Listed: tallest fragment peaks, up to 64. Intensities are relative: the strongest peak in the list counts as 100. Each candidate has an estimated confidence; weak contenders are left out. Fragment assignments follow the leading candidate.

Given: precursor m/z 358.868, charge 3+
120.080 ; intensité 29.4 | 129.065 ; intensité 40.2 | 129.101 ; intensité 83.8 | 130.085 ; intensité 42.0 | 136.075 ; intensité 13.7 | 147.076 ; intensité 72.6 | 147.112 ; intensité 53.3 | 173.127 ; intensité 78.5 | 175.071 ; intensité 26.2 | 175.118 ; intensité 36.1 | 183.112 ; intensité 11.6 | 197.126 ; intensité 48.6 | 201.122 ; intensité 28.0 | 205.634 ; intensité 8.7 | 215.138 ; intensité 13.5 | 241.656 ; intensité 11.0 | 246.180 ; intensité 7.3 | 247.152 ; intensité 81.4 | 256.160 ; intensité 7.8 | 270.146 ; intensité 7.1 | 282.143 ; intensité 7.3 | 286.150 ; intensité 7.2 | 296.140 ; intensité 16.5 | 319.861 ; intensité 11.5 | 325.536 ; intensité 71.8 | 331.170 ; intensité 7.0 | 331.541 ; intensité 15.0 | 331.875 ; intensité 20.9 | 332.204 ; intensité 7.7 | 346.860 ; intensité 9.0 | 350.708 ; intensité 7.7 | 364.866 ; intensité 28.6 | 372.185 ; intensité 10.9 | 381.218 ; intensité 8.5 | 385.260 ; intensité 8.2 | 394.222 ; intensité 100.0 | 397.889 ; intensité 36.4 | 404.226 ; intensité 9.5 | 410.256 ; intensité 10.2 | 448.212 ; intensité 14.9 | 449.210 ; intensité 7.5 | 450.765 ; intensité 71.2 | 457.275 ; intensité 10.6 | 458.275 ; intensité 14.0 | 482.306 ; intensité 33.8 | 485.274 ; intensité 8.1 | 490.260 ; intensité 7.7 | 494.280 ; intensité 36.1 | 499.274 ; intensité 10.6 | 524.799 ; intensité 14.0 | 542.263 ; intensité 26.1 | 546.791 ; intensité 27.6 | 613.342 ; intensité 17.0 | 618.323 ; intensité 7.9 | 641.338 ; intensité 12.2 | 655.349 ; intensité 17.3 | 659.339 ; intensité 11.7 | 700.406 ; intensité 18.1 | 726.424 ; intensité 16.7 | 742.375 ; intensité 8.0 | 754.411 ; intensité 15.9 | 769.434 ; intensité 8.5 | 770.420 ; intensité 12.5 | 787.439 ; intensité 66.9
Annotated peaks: 129.101: y1-H2O, 130.085: y1-NH3, 147.076: a2, 147.112: y1, 175.071: b2, 246.180: y2, 270.146: b3-H2O, 331.170: int SSR, 350.708: y6^2, 394.222: y7^2, 450.765: y8^2, 457.275: y4, 485.274: y9-H2O^2, 494.280: y9^2, 618.323: b6, 700.406: y6, 769.434: y7-H2O, 770.420: y7-NH3, 787.439: y7
Possible peptides:
  SSLSSRPNVK (very strong, 99%)
Elemental formula: C44H79N15O16
Intensity explained: 41%
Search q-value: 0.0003
Organism: Caenorhabditis elegans
Measured neutral mass: 1073.582 Da
Residues the ladder does not order: S5-R6, P7-N8

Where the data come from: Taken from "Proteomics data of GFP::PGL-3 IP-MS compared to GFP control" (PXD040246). Species: Caenorhabditis elegans. The sample: material: embryos; treatment: heat stress (26 °C); extract: GFP-Trap immunoprecipitation. Enzyme: trypsin. The instrument was Orbitrap Exploris 480, and the fragmentation method was HCD.